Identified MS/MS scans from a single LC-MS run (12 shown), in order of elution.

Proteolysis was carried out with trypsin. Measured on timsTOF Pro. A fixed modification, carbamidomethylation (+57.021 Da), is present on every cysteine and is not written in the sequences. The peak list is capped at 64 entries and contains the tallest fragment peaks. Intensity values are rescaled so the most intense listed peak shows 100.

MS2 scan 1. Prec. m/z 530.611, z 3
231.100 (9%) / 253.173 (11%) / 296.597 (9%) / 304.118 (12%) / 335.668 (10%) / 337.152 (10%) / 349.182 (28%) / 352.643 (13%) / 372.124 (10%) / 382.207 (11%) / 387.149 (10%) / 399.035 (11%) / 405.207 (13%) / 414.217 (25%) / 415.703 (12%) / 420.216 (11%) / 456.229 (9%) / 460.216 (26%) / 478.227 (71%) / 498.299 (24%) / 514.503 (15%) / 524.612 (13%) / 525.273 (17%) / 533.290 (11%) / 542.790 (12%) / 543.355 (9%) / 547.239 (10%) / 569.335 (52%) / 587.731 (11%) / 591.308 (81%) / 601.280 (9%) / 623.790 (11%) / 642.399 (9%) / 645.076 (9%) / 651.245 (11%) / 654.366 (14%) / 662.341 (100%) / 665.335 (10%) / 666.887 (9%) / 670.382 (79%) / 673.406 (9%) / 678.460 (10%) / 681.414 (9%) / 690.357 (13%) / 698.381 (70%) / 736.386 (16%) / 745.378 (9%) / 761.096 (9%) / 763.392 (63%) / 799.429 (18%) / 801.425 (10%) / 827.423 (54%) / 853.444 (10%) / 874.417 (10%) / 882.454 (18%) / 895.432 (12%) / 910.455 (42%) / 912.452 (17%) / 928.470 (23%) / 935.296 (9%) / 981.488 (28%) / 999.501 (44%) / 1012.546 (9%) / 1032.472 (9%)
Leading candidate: LREVAEETALESSR
Assignment confidence: 99%
Elemental formula: C65H112N20O26; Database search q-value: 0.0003
Peak annotations: 349.182 y3 | 478.227 y4 | 591.308 y5 | 662.341 y6 | 763.392 y7 | 382.207 y7++ | 498.299 b4 | 569.335 b5 | 698.381 b6 | 827.423 b7 | 414.217 b7++ | 928.470 b8 | 999.501 b9 | 460.216 y4-H2O | 231.100 y4-NH3++ | 745.378 y7-H2O | 874.417 y8-H2O | 405.207 b7-H2O++ | 910.455 b8-H2O | 456.229 b8-NH3++ | 981.488 b9-H2O | 670.382 a6 | 799.429 a7 | 524.612 precursor-H2O+++

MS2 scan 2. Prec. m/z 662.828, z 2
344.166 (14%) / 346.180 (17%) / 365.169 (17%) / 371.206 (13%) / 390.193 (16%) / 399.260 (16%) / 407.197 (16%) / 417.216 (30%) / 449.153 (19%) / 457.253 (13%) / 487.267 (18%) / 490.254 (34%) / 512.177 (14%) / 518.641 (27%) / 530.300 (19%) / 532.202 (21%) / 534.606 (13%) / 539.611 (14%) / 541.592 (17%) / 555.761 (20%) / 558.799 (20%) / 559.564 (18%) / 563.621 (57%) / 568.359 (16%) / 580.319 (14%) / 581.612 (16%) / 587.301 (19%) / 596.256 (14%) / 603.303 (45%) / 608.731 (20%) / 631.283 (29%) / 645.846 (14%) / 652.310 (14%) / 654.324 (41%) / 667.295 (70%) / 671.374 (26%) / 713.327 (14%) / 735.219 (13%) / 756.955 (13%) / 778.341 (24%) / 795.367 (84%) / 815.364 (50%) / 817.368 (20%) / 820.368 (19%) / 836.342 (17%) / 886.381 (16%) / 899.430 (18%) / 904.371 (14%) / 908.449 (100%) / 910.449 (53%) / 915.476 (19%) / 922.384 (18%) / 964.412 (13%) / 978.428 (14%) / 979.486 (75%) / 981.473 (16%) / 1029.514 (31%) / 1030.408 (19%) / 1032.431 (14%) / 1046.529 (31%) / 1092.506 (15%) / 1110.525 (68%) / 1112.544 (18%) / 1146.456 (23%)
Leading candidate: TLMALQASTM[+15.9949]NK
Assignment confidence: 90%
Elemental formula: C54H97N15O19S2; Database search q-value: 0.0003
Peak annotations: 795.367 y7 | 908.449 y8 | 979.486 y9 | 1110.525 y10 | 555.761 y10++ | 346.180 b3 | 417.216 b4 | 530.300 b5 | 778.341 y7-NH3 | 1046.529 y10-CH4SO | 1092.506 y10-H2O | 603.303 y11-H2O++ | 654.324 precursor-NH3++

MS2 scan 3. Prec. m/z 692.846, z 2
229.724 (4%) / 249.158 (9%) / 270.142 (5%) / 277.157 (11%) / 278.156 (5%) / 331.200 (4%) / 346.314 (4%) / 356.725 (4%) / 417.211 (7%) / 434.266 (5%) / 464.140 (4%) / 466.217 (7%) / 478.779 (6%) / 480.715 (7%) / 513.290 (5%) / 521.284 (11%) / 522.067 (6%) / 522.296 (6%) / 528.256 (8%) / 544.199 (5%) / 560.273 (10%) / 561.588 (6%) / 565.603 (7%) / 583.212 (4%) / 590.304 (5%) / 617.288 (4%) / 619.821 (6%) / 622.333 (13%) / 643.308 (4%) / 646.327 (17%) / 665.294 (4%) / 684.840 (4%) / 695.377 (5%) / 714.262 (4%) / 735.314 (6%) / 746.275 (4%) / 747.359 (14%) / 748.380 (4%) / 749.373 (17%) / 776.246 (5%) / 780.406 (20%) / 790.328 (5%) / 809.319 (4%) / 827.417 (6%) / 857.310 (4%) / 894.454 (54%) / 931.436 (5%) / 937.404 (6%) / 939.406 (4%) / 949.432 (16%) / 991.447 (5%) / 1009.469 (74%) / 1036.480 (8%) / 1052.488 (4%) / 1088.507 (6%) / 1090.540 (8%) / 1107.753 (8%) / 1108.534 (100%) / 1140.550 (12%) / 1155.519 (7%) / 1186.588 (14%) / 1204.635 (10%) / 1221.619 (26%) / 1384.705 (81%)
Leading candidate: YLVDNSATSSSLK
Assignment confidence: 99%
Elemental formula: C59H97N15O23; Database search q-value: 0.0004
Peak annotations: 434.266 y4 | 521.284 y5 | 622.333 y6 | 780.406 y8 | 894.454 y9 | 1009.469 y10 | 1108.534 y11 | 1221.619 y12 | 277.157 b2 | 991.447 y10-H2O | 1090.540 y11-H2O | 249.158 a2

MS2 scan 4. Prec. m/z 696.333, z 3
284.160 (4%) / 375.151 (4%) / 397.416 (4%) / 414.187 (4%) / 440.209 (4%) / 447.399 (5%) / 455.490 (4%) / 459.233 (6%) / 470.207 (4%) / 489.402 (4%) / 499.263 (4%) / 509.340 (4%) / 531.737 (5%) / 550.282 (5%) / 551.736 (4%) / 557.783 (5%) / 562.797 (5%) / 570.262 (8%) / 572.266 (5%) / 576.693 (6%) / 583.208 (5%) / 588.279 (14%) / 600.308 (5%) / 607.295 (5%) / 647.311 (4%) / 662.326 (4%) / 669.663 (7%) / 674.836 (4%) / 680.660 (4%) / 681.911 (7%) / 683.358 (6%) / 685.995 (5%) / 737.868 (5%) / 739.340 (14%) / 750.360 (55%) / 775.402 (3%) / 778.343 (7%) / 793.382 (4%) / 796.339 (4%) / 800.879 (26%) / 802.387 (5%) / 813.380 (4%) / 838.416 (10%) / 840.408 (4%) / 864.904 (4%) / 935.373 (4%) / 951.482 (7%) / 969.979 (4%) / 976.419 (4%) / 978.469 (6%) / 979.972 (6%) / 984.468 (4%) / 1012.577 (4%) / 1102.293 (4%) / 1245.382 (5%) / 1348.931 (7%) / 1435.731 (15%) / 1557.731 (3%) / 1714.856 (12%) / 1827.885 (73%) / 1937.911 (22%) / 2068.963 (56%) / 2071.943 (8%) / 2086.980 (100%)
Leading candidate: MQNLTPEGQHLVTTM[+15.9949]SQR
Assignment confidence: 90%
Elemental formula: C85H143N27O30S2; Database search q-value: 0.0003
Peak annotations: 739.340 y6 | 838.416 y7 | 951.482 y8 | 750.360 y13++ | 800.879 y14++ | 1827.885 y16 | 978.469 y17++ | 588.279 b5 | 674.836 b12++ | 1937.911 y17-H2O | 969.979 y17-NH3++ | 470.207 b4-NH3 | 570.262 b5-H2O | 840.408 b15-H2O++ | 2086.980 precursor

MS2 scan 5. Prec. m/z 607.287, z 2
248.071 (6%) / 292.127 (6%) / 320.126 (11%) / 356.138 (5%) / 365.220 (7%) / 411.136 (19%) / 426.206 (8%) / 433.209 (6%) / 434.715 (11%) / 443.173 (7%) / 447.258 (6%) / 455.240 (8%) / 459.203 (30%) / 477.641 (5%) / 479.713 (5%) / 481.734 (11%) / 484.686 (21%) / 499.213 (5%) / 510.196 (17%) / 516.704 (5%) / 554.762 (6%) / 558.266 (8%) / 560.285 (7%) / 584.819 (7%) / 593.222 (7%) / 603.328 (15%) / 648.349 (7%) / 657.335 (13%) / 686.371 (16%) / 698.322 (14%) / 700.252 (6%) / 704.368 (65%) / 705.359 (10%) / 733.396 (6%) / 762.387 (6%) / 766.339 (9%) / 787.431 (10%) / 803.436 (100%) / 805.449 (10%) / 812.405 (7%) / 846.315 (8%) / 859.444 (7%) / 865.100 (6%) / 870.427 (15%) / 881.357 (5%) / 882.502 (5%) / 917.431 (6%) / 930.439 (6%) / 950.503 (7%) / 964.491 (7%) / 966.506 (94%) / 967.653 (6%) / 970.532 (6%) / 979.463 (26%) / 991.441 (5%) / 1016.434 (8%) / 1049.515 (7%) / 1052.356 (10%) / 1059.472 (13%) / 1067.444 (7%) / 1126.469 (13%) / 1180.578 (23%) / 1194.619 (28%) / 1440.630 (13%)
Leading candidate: SCYVTLEDVK
Assignment confidence: 90%
Elemental formula: C52H84N12O19S; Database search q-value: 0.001
Peak annotations: 603.328 y5 | 704.368 y6 | 803.436 y7 | 966.506 y8 | 248.071 b2 | 411.136 b3 | 510.196 b4 | 1067.444 b9 | 686.371 y6-H2O | 554.762 y9-H2O++ | 593.222 b5-H2O | 459.203 int(TLED)

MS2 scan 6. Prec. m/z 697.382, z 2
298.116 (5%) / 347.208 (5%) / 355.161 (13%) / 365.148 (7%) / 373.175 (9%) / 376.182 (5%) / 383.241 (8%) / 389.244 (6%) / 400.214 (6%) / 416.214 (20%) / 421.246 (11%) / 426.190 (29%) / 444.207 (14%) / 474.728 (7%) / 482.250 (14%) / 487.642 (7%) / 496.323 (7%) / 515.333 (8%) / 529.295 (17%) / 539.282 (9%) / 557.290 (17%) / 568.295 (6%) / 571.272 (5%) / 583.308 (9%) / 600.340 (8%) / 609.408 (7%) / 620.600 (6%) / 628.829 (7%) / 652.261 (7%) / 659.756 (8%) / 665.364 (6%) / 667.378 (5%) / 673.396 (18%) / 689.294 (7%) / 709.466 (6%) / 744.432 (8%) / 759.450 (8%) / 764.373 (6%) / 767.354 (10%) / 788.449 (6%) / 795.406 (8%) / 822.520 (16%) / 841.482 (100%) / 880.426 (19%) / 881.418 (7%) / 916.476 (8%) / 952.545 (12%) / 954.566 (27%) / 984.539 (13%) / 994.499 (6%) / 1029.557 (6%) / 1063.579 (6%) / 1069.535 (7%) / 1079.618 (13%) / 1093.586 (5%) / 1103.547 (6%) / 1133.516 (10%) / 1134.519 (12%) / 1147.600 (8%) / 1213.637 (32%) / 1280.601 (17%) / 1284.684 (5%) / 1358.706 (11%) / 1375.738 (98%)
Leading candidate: QWQENVLIHVK
Assignment confidence: 90%
Elemental formula: C64H100N18O17; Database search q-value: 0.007
Peak annotations: 383.241 y3 | 496.323 y4 | 609.408 y5 | 822.520 y7 | 1079.618 y9 | 298.116 b2-NH3 | 767.354 b6-H2O | 880.426 b7-H2O | 881.418 b7-NH3 | 994.499 b8-NH3

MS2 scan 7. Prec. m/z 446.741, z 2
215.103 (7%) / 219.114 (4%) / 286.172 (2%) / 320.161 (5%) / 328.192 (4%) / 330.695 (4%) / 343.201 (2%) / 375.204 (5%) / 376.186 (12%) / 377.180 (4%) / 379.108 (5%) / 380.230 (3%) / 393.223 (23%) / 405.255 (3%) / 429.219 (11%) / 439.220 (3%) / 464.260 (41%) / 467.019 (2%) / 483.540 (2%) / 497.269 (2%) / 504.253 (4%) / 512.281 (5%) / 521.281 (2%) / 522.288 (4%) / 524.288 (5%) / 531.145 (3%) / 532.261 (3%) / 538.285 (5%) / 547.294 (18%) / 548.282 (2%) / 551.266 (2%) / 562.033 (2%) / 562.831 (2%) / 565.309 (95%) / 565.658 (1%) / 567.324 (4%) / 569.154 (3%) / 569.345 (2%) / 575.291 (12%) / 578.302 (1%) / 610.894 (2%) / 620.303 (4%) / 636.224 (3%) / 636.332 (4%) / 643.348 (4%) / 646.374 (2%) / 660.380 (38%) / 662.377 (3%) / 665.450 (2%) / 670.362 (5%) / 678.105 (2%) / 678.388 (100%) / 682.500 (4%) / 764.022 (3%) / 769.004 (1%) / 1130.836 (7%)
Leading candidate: DVLTAFAR
Assignment confidence: 98%
Elemental formula: C40H65N11O12; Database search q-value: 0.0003
Peak annotations: 393.223 y3 | 464.260 y4 | 565.309 y5 | 678.388 y6 | 215.103 b2 | 328.192 b3 | 547.294 y5-H2O | 548.282 y5-NH3 | 660.380 y6-H2O | 330.695 y6-H2O++ | 380.230 y7-H2O++ | 219.114 int(AF) | 320.161 int(TAF)

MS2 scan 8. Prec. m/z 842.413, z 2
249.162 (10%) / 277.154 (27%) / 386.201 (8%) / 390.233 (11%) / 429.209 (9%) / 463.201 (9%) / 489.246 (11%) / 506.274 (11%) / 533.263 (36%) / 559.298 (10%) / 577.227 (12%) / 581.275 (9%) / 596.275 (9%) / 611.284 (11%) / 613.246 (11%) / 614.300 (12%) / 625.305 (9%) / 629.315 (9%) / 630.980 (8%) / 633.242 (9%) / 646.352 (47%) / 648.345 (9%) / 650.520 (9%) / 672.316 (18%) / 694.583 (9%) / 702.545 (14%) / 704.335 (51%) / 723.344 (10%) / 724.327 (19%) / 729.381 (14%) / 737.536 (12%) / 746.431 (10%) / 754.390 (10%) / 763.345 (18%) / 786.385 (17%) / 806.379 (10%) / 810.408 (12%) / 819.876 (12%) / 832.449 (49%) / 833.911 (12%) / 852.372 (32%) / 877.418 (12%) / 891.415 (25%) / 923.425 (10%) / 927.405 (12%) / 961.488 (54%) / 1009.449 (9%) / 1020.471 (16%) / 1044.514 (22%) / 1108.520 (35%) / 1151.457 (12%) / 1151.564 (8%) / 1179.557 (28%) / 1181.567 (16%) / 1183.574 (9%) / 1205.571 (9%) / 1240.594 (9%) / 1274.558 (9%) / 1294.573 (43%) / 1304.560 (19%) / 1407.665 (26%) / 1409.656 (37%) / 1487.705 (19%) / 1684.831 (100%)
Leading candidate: LYLDAM[+15.9949]ESVLSNNAK
Assignment confidence: 99%
Elemental formula: C72H118N18O26S; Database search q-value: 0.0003
Peak annotations: 533.263 y5 | 646.352 y6 | 832.449 y8 | 961.488 y9 | 1108.520 y10 | 1179.557 y11 | 1294.573 y12 | 1407.665 y13 | 704.335 y13++ | 277.154 b2 | 390.233 b3 | 723.344 b6 | 852.372 b7 | 1151.564 b10 | 429.209 y4-NH3 | 629.315 y6-NH3 | 581.275 y11-H2O++ | 1020.471 b9-H2O | 249.162 a2 | 810.408 precursor-CH4SO++ | 833.911 precursor-NH3++

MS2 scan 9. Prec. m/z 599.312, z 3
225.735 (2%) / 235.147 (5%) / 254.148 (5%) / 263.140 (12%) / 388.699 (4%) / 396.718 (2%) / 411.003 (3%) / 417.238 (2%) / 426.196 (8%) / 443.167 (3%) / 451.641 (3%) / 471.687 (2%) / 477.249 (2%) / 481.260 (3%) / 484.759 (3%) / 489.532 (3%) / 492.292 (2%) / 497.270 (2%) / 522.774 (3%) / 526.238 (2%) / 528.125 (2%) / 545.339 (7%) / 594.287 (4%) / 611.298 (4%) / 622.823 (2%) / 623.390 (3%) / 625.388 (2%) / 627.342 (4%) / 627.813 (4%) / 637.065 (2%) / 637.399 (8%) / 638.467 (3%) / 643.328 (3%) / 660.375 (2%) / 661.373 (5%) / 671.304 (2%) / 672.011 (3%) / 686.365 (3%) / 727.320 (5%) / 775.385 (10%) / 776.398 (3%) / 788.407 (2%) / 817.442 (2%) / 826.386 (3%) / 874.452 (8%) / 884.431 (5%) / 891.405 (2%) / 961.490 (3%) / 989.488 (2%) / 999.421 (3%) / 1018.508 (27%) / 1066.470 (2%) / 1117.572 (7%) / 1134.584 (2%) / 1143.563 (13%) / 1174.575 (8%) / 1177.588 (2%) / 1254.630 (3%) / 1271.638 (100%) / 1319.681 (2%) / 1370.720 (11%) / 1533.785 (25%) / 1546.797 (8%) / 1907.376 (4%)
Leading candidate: YVYVPGVGSVDDIREK
Assignment confidence: 99%
Elemental formula: C81H126N20O26; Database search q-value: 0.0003
Peak annotations: 545.339 y4 | 660.375 y5 | 775.385 y6 | 874.452 y7 | 961.490 y8 | 481.260 y8++ | 1018.508 y9 | 1117.572 y10 | 1271.638 y12 | 1370.720 y13 | 1533.785 y14 | 263.140 b2 | 426.196 b3 | 643.328 y5-NH3 | 1254.630 y12-NH3 | 627.813 y12-NH3++ | 235.147 a2 | 254.148 int(VPG) | 497.270 int(PGVGSV)

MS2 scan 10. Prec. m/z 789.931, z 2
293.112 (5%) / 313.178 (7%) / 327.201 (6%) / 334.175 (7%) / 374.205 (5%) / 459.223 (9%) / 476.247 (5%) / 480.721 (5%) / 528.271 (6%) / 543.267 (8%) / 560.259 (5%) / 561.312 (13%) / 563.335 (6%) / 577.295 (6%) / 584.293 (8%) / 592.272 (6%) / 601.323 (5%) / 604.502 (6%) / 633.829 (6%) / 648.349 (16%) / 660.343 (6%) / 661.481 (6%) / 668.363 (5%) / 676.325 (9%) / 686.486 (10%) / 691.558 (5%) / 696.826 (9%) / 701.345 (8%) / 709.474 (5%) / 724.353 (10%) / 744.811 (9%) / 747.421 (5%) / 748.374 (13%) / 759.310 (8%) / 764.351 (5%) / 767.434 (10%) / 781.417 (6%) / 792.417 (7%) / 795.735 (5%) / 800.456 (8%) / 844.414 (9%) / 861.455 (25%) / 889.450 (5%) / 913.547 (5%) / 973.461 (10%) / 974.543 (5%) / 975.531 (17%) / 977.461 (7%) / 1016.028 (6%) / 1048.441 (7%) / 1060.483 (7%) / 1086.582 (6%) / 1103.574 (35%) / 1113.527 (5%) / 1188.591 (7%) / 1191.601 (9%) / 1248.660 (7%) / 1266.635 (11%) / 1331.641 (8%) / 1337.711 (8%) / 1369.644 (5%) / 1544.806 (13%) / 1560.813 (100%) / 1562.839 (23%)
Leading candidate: QIAYELNVSEATIK
Assignment confidence: 90%
Elemental formula: C70H115N17O24; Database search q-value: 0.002
Peak annotations: 561.312 y5 | 648.349 y6 | 747.421 y7 | 861.455 y8 | 974.543 y9 | 1103.574 y10 | 1266.635 y11 | 633.829 y11++ | 1337.711 y12 | 313.178 b3 | 476.247 b4 | 1086.582 y10-NH3 | 1248.660 y11-H2O | 660.343 y12-H2O++ | 459.223 b4-NH3 | 701.345 b6-NH3 | 781.417 precursor-NH3++ | 327.201 int(LNV)

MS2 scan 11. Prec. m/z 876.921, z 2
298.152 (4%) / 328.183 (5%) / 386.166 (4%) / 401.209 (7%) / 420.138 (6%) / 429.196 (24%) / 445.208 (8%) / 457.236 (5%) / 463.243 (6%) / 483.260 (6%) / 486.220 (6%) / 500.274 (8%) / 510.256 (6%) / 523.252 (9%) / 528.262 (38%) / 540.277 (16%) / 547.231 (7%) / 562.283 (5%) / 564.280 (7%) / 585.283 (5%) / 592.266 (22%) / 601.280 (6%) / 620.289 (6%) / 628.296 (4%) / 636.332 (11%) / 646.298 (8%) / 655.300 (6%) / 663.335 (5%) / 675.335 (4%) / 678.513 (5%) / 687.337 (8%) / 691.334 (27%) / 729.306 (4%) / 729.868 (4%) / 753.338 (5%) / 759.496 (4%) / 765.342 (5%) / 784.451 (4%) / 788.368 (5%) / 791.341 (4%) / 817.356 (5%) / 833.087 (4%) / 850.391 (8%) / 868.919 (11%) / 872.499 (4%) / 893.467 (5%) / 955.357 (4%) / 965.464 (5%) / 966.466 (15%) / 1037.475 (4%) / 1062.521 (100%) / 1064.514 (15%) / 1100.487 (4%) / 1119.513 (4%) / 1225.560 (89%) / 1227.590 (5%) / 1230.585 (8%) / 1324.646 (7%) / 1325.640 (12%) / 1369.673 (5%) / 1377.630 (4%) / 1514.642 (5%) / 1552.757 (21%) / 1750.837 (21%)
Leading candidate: AEVEVYPNSQLFGDGK
Assignment confidence: 90%
Elemental formula: C78H117N19O27; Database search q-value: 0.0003
Peak annotations: 523.252 y5 | 636.332 y6 | 965.464 y9 | 1062.521 y10 | 1324.646 y12 | 1552.757 y14 | 429.196 b4 | 528.262 b5 | 691.334 b6 | 788.368 b7 | 1230.585 b11 | 510.256 b5-H2O | 1100.487 b10-NH3 | 663.335 a6 | 328.183 int(VEV) | 540.277 int(PNSQL)

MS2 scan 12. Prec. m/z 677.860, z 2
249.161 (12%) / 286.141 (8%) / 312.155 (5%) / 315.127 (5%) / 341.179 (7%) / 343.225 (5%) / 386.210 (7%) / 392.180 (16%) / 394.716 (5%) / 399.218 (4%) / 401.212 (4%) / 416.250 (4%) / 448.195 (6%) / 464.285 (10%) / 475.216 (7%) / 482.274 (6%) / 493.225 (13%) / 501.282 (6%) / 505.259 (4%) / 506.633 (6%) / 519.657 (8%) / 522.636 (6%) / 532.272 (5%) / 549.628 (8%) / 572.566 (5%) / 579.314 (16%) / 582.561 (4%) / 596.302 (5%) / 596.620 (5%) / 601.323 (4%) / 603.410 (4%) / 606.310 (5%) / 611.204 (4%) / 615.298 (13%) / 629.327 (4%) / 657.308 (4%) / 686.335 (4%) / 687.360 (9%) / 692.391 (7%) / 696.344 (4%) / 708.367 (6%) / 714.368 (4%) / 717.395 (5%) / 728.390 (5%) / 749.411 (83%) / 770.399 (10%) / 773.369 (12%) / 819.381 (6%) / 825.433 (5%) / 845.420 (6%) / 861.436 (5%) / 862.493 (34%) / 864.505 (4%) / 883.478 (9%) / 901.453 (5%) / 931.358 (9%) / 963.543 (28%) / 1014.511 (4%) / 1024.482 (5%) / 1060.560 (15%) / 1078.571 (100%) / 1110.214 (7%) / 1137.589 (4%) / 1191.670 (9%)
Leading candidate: YIDTLGLDVFAK
Assignment confidence: 99%
Elemental formula: C64H99N13O19; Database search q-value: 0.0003
Peak annotations: 464.285 y4 | 579.314 y5 | 692.391 y6 | 749.411 y7 | 862.493 y8 | 963.543 y9 | 482.274 y9++ | 1078.571 y10 | 1191.670 y11 | 392.180 b3 | 493.225 b4 | 606.310 b5 | 1137.589 b10 | 1060.560 y10-H2O | 475.216 b4-H2O | 249.161 a2 | 399.218 int(LGLD)